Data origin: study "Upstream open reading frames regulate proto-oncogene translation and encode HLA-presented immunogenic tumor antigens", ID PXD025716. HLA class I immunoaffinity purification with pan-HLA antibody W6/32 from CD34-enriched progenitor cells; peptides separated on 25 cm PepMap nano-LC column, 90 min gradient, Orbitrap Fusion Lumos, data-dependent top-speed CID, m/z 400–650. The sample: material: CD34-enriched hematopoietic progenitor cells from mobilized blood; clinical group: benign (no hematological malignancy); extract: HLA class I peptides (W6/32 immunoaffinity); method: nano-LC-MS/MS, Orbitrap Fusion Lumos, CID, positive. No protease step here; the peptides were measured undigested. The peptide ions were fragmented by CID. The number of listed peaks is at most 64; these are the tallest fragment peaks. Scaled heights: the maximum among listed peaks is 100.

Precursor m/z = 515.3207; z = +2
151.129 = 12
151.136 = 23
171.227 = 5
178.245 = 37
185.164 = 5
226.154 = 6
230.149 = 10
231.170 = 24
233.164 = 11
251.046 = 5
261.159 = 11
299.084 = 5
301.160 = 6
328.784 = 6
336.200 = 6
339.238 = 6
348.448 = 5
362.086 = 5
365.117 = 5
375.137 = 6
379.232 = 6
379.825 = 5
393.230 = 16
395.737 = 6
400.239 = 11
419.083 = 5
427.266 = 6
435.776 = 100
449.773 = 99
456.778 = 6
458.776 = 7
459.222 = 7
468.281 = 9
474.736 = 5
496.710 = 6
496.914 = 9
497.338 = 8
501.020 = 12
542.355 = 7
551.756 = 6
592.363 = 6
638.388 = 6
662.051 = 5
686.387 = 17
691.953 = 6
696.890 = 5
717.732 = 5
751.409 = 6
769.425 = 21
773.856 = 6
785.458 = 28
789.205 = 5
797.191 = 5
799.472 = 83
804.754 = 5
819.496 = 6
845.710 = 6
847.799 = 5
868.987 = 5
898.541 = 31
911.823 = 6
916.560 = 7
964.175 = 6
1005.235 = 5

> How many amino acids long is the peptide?
Peptide length = 9 residues.

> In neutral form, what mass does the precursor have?
The neutral mass is 1028.627 Da, from (m/z − 1.00728) × 2.

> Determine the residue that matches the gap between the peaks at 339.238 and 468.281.
Gap of 129.043 observed, consistent with residue mass 129.043 for glutamate (E).

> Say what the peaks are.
{"231.170": "y2 +VL", "819.496": "y7", "458.776": "y8^2+ +P", "339.238": "b3 +LPK", "468.281": "b4 +E", "686.387": "b6 +AF", "799.472": "b7 +L", "400.239": "b7^2+", "898.541": "b8 +V", "449.773": "b8^2+", "261.159": "b5-18^2+"}

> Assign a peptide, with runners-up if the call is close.
LPKEAFLVL
Conf.: 0.99

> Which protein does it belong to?
Activating transcription factor 7-interacting protein 1 (ATF7IP, Q6VMQ6), residues 487 to 495.